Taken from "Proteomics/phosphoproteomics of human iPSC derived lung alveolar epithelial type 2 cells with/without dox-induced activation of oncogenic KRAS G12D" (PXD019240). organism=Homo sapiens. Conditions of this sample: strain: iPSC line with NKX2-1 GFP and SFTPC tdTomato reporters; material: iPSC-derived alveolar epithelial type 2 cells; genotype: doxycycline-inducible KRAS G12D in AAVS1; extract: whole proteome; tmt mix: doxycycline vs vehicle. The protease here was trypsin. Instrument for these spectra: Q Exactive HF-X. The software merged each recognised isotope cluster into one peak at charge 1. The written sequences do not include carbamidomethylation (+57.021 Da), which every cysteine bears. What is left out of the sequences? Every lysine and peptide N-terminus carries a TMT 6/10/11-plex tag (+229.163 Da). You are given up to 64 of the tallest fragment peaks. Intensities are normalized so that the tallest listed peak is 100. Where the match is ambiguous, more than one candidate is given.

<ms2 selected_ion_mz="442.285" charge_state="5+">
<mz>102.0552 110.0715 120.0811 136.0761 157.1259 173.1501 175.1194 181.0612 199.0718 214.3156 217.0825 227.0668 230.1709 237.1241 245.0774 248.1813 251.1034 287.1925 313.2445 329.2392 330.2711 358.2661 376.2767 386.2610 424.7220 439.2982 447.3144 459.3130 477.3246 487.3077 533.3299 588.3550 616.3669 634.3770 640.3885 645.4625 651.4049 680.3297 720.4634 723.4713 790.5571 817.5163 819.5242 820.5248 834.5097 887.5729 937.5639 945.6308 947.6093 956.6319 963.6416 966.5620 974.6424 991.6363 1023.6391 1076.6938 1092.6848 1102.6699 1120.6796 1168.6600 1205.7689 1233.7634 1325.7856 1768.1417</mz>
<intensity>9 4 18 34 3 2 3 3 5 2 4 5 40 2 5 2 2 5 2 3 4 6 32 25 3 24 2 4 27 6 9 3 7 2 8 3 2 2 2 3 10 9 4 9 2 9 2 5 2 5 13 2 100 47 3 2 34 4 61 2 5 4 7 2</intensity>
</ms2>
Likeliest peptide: GVFTKELPSGKK
Reliability: 0.99
Competing matches: none close
Intensity explained: 71% | Bonds covered: 10 of 11 | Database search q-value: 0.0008 | Source protein: Peroxiredoxin-6 (PRDX6, P30041) | Observed mass: 2206.389 Da | Residues the ladder does not order: G10-K11
Annotation: 102.0552 (imm. E); 120.0811 (imm. F); 230.1709 (intact tag); 287.1925 (b1); 358.2661 (a2); 376.2767 (y1); 386.2610 (b2); 439.2982 (y4^2); 459.3130 (internal TK); 487.3077 (internal KE); 533.3299 (b3); 588.3550 (internal TKE); 616.3669 (b4-18); 634.3770 (b4); 790.5571 (y3); 956.6319 (y5-18); 963.6416 (a5); 974.6424 (y5); 991.6363 (b5); 1092.6848 (a6); 1102.6699 (b6-18); 1120.6796 (b6); 1205.7689 (a7); 1233.7634 (b7)